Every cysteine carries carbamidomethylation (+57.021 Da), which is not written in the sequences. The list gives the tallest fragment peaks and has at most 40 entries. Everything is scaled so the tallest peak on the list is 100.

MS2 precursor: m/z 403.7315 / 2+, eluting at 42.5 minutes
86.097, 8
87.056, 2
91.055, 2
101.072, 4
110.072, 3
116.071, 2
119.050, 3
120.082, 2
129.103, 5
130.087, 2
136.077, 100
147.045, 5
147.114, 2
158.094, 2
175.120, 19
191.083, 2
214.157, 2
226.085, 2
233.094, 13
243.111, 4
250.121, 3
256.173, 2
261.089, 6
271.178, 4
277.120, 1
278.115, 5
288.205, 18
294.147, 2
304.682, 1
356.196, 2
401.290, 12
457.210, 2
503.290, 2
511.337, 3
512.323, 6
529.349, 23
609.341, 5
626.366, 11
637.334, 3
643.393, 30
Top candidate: GGYQILR - 95%
Molecular formula: C36H59N11O10
Calculated mass: 805.4446 Da
Precursor error: +4.7 ppm
Matched intensity: 64%
Species: Bombyx mori
Observed mass: 805.448 Da
Specificity: one end was not made by the enzyme
Annotation: {"86.097": "imm(L/I)", "87.056": "a2", "101.072": "imm(Q)", "136.077": "imm(Y)", "158.094": "y1-NH3", "175.120": "y1", "250.121": "a3", "271.178": "y2-NH3", "278.115": "b3", "288.205": "y2", "401.290": "y3", "511.337": "y4-H2O", "512.323": "y4-NH3", "529.349": "y4"}

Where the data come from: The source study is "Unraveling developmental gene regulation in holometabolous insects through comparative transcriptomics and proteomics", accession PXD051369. The biological source of the sample is Bombyx mori. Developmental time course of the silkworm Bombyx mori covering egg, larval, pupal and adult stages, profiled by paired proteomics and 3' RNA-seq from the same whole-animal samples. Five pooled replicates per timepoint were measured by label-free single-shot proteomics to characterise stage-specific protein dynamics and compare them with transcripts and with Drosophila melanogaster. Recorded for this sample: material: whole animal; time: egg, freshly laid (white); stage: egg. Digested with trypsin. Setup: Orbitrap Exploris 480, HCD.